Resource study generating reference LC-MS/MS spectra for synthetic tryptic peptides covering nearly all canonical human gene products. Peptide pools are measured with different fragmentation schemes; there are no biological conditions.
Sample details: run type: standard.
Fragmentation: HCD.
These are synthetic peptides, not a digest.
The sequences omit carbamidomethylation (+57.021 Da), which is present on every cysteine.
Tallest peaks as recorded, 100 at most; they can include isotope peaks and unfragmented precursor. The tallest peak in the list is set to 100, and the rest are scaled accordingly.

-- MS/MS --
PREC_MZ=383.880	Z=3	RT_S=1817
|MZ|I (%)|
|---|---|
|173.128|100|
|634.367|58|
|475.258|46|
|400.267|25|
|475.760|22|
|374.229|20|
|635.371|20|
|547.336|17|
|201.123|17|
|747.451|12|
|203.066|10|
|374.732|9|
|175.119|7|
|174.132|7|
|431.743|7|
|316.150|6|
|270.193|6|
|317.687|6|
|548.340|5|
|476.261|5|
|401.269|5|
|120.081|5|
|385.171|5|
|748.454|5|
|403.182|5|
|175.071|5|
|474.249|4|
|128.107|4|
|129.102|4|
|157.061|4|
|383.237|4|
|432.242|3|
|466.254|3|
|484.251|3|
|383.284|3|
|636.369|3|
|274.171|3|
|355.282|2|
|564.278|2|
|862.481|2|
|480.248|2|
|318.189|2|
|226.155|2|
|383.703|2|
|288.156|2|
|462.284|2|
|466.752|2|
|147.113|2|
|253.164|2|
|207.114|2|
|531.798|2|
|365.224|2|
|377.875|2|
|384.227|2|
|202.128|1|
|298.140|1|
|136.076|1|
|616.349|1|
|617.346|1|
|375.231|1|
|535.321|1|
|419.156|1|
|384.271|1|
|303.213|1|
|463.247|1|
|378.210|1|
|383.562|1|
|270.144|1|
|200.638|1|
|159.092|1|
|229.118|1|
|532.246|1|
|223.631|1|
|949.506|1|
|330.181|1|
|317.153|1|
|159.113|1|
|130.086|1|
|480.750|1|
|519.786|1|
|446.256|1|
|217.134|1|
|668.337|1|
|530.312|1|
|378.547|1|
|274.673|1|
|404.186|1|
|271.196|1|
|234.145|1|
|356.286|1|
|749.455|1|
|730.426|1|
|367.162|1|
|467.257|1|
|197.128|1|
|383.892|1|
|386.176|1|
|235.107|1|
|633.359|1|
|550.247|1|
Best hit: SISDISFPKR - 99%
Formula: C51H84N14O16 | Calculated monoisotopic mass: 1148.6190 Da
Peak identities:
173.128,a2
634.367,y5
475.258,y8^2
400.267,y3
475.760,y8^2+i
374.229,y6^2
635.371,y5+i
547.336,y4
201.123,b2
747.451,y6
203.066,internal SD
374.732,y6^2+i
175.119,y1
174.132,a2+i
431.743,y7^2
316.150,internal ISD
317.687,y5^2
548.340,y4+i
476.261,y8^2+2i
401.269,y3+i
120.081,Imm-F
748.454,y6+i
403.182,b4
175.071,internal SD-28
432.242,y7^2+i
466.254,y8-18^2
636.369,y5+2i
274.171,y4^2
862.481,y7
318.189,y5^2+i
226.155,internal PK
288.156,b3
466.752,y8-18^2+i
207.114,internal SF-28
531.798,y9^2
365.224,y6-18^2
377.875,parent-18^3
202.128,b2+i
298.140,internal ISD-18
375.231,y6^2+2i
303.213,y2
378.210,parent-18^3+i
270.144,b3-18
200.638,y3^2
229.118,internal DI
949.506,y8
317.153,internal ISD+i
530.312,y4-17
378.547,parent-18^3+2i
274.673,y4^2+i
404.186,b4+i
749.455,y6+2i
730.426,y6-17
467.257,y8-18^2+2i
235.107,internal SF